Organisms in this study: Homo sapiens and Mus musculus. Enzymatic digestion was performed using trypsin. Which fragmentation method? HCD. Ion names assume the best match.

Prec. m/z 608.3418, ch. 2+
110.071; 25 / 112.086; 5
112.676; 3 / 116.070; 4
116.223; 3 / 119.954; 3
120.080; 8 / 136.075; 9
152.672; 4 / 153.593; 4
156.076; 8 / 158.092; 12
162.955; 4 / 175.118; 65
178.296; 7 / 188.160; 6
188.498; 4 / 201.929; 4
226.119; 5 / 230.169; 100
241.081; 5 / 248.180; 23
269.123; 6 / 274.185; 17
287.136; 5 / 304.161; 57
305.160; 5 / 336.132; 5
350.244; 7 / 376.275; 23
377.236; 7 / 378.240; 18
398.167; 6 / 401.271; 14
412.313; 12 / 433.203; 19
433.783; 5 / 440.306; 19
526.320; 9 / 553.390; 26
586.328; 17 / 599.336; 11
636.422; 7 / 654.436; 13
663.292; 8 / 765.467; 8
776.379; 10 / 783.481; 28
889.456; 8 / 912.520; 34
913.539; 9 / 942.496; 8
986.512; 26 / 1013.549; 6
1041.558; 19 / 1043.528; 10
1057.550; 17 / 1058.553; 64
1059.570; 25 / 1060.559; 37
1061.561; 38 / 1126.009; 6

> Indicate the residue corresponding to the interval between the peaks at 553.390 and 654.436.
Peak-to-peak difference 101.046; matches threonine (T), residue mass 101.048.

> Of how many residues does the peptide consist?
8 residues long.

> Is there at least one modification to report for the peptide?
Yes. Modification list: a TMT 6/10/11-plex tag on the N-terminus.

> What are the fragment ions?
y1 (175.118) | y2 (304.161) | y3 (433.203) | y5 (663.292) | y6 (776.379) | y7 (889.456) | b2 (440.306) | b3 (553.390) | b4 (654.436) | b5 (783.481) | b6 (912.520) | b7 (1041.558) | y1-NH3 (158.092) | y2-NH3 (287.136) | b4-H2O (636.422) | b5-H2O (765.467) | a2 (412.313) | parent-H2O^2 (599.336) | immonium R-NH3 (112.086) | intact tag (230.169)

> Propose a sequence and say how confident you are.
(+229.16)-PILTEEER
Posterior probability: 0.99
Could also be: none

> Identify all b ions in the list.
b2, b3, b4, b5, b6 and b7.